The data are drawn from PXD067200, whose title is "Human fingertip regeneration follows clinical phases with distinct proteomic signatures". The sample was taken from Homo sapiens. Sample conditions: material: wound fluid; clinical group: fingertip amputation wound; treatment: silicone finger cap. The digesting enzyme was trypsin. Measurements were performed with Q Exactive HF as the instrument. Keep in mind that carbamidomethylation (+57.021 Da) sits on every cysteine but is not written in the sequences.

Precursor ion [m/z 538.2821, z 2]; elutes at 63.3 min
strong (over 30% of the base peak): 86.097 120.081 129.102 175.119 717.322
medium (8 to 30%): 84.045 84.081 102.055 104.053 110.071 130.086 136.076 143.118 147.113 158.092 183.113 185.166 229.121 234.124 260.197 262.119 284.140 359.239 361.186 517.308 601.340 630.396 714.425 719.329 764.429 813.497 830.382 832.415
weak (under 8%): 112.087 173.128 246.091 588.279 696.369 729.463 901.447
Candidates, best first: unknown
Observed mass: 1074.550 Da